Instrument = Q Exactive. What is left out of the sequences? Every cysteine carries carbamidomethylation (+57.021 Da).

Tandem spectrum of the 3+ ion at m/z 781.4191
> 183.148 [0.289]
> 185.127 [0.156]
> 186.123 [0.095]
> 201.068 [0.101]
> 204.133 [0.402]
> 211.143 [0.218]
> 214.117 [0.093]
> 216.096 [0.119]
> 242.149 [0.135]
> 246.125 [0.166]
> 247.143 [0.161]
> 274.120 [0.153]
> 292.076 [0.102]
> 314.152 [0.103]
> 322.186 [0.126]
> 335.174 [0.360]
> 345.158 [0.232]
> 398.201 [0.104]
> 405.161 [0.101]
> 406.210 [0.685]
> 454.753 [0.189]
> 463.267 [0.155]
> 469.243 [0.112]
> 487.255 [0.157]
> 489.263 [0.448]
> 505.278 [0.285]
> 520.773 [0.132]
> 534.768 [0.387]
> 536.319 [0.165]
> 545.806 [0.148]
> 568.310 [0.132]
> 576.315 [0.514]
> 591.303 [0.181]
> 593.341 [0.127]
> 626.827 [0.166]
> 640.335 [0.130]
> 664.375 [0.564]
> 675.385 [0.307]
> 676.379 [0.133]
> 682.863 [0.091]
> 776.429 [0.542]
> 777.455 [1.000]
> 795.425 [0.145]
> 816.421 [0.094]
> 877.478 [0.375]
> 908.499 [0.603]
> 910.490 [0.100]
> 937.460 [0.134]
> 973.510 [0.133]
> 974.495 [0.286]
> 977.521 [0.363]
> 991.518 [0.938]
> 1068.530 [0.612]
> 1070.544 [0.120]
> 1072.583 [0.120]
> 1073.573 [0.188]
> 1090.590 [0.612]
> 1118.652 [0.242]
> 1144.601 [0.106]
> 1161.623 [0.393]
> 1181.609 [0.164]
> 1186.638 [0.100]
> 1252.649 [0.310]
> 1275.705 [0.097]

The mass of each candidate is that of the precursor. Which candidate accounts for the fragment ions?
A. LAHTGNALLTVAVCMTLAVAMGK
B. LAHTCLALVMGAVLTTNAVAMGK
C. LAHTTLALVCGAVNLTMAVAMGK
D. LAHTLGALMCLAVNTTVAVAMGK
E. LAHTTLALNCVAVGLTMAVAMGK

Answer: D
b and y ion matches: 7 for A, 8 for B, 7 for C, 24 for D and 8 for E.

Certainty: firm, 99%
Peak identities: 204.133 is y2; 335.174 is y3; 406.210 is y4; 505.278 is y5; 576.315 is y6; 675.385 is y7; 776.429 is y8; 877.478 is y9; 991.518 is y10; 1090.590 is y11; 1161.623 is y12; 185.127 is b2; 322.186 is b3; 536.319 is b5; 593.341 is b6; 664.375 is b7; 777.455 is b8; 908.499 is b9; 454.753 is b9^2; 1068.530 is b10; 534.768 is b10^2; 1181.609 is b11; 1252.649 is b12; 626.827 is b12^2; 186.123 is y2-H2O; 973.510 is y10-H2O; 974.495 is y10-NH3; 487.255 is y10-H2O^2; 1072.583 is y11-H2O; 1144.601 is y12-NH3; 1070.544 is y21-H2O^2; 214.117 is int(VN); 216.096 is int(NT); 242.149 is int(LGA); 246.125 is int(CL-CO); 274.120 is int(CL); 292.076 is int(MC); 345.158 is int(CLA); 405.161 is int(LMC); 676.379 is y7 iso1